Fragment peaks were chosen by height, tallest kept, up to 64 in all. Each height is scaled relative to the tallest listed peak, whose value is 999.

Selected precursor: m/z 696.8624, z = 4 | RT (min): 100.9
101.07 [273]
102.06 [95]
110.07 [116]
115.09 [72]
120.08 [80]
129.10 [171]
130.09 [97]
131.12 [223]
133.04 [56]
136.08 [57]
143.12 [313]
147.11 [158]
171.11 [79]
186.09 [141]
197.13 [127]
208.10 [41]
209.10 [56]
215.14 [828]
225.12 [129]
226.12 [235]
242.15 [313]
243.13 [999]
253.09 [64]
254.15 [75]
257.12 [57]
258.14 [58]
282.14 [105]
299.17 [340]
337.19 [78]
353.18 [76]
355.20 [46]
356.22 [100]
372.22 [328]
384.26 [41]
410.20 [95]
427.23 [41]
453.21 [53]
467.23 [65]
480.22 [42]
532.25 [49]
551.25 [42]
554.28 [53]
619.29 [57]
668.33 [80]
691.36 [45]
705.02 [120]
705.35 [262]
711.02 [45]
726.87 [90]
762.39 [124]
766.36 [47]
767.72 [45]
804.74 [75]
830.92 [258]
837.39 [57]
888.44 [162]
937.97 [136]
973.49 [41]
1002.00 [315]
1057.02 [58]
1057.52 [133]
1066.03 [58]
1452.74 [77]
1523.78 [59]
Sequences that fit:
1. LELQGIQGAVDHAAAFGRIAFSC[Carbamidomethyl]PQK | 99%
Calculated mass: 2783.4177 Da; Matched intensity: 82%; Bond coverage: 18 of 25; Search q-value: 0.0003; Protein: Glyoxalase domain-containing protein 4 (Glod4, Q9CPV4); Position in protein: 184-209; Taxon: Mus musculus; Measured neutral mass: 2783.420 Da
Peak annotations: 101.07 Q immonium, 102.06 E immonium, 110.07 H immonium, 120.08 F immonium, 129.10 y1-H2O, 130.09 y1-NH3, 133.04 C(cam) immonium, 143.12 int GI-CO, 147.11 y1, 171.11 int GI, 186.09 int QG, 209.10 int HA, 215.14 a2, 225.12 b2-H2O, 226.12 int PQ, 242.15 int LQ, 243.13 b2, 253.09 int DH, 257.12 int QGA, 258.14 y2-NH3, 299.17 int LQG, 355.20 y3-NH3, 356.22 b3, 372.22 y3, 427.23 int QGIQ, 467.23 y8-NH3²⁺, 532.25 y4, 554.28 y15³⁺, 619.29 y5, 668.33 y19³⁺, 691.36 y12²⁺, 711.02 y20³⁺, 726.87 y13²⁺, 762.39 y14²⁺, 766.36 y6, 767.72 y22³⁺, 830.92 y15²⁺, 837.39 y7, 888.44 y16²⁺, 937.97 y17²⁺, 973.49 y18²⁺, 1002.00 y19²⁺, 1057.02 y20-H2O²⁺, 1057.52 y20-NH3²⁺, 1066.03 y20²⁺, 1452.74 y13, 1523.78 y14

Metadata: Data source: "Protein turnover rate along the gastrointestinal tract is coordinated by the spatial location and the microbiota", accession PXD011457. Organism: Mus musculus. Sample details: fraction: SAX fraction pH 3. Proteins were proteolysed with trypsin. Fragment ions were generated by HCD.